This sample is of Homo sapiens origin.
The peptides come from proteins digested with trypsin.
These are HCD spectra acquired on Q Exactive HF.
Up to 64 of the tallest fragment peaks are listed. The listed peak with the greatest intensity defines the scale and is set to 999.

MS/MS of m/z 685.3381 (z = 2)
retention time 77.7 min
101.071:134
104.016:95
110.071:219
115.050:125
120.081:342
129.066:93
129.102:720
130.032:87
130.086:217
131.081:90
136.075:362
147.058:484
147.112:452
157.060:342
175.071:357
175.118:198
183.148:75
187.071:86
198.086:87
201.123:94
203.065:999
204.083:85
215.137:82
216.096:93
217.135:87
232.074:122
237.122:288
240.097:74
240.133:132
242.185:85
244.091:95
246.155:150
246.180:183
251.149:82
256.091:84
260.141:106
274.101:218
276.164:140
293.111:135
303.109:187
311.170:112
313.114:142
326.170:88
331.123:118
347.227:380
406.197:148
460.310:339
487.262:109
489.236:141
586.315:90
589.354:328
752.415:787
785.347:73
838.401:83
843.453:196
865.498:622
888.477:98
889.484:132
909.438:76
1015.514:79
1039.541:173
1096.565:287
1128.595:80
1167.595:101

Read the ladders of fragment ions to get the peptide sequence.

Precursor m/z = 685.3381, charge = 2+, neutral mass = 1368.662 Da.

y ladder, starting at 19.018 for water plus a proton, read from the C-terminus:
y1 147.112: +128.094 = K
y2 246.180: +99.068 = V
y3 347.227: +101.047 = T
y4 460.310: +113.083 = L/I
y5 589.354: +129.044 = E
y6 752.415: +163.061 = Y
y7 865.498: +113.083 = L/I
y8 1039.541: +174.043 = C(+71.04)
y9 1096.565: +57.024 = G
y10 1167.595: +71.030 = A
Step from the last y ion to MH+: 202.07 = a gap that could be A + M, or D + S

The b series is read from the N-terminus and starts from a proton (1.007):
b2 203.065: +202.058 = a gap that could be A + M, or D + S
b3 274.101: +71.036 = A
b4 331.123: +57.022 = G

Together the steps give [202.058 Da]AGC[+71.0371]LYELTVK, with each open stretch written as its mass. Mass does not tell L from I, so L stands for either.

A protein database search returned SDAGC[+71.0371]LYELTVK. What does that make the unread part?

202.058: SD, 202.059 by calculation
Calculated mass 1368.660 Da; observed 1368.662 Da.

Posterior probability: 99%
Matched peaks: 203.065 = b2; 752.415 = y6; 129.102 = y1-H2O; 865.498 = y7; 147.112 = y1; 347.227 = y3; 136.075 = immonium Y; 175.071 = a2; 460.310 = y4; 589.354 = y5; 1096.565 = y9; 274.101 = b3; 130.086 = y1-NH3; 303.109 = internal AGC[+71.0371]; 246.180 = y2; 1039.541 = y8; 406.197 = internal LYE; 313.114 = b4-H2O; 293.111 = internal YE; 101.071 = internal AG-CO; 232.074 = internal GC[+71.0371]; 331.123 = b4; 1167.595 = y10; 244.091 = internal DAG; 201.123 = internal TV; 129.066 = internal AG; 187.071 = internal DA; 256.091 = b3-H2O; 215.137 = internal LT